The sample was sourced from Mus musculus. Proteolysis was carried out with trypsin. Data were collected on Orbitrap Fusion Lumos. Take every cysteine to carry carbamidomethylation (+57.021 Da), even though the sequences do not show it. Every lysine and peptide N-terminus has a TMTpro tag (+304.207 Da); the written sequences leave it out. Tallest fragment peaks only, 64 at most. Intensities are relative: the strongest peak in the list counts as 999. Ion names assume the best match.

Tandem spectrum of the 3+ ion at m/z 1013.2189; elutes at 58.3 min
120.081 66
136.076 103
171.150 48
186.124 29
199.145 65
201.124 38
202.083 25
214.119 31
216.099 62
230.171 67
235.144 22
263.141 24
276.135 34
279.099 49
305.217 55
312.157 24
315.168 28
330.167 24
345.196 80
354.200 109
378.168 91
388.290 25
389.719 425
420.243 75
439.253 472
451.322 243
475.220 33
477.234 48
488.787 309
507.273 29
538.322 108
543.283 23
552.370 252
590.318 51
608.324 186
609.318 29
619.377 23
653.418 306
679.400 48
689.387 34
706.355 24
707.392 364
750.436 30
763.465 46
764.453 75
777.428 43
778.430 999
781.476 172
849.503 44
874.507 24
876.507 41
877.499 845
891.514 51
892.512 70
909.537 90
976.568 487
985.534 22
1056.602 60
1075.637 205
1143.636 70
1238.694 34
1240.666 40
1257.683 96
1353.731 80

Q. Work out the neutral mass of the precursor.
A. A neutral mass of 3036.635 Da follows from (m/z − 1.00728) × 3.

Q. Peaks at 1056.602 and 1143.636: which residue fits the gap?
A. The distance between the peaks is 87.034, which fits the residue mass of serine (S), 87.032.

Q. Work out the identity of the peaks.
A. 451.322: y1, 552.370: y2, 653.418: y3, 781.476: y4, 909.537: y5, 1056.602: y6, 1143.636: y7, 1257.683: y8, 420.243: b1, 507.273: b2, 608.324: b3, 707.392: b4, 778.430: b5, 877.499: b6, 976.568: b7, 1075.637: b8, 1238.694: b9, 1353.731: b10, 763.465: y4-18, 764.453: y4-17, 892.512: y5-17, 1240.666: y8-17, 590.318: b3-18, 689.387: b4-18, 679.400: a4, 750.436: a5, 849.503: a6, 171.150: internal-VV-28, 186.124: internal-NV-28, 199.145: internal-VV, 201.124: internal-TV, 202.083: internal-NS, 214.119: internal-NV, 216.099: internal-TN, 235.144: internal-VY-28, 263.141: internal-VY, 276.135: internal-FQ, 279.099: internal-YD, 312.157: internal-DIT-18, 315.168: internal-TNV, 330.167: internal-DIT, 378.168: internal-VYD, 477.234: internal-VVYD, 120.081: Imm-F, 136.076: Imm-Y, 305.217: cleaved tag

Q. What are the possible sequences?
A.
  DSTVAVVVYDITNVNSFQQTTK (99%)

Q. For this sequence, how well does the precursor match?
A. Against the calculated m/z of 1013.2161, the error is +2.8 ppm.

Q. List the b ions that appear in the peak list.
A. b1, b2, b3, b4, b5, b6, b7, b8, b9 and b10.

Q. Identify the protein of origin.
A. Ras-related protein Rab-6A (Rab6a, P35279), residues 85 to 106.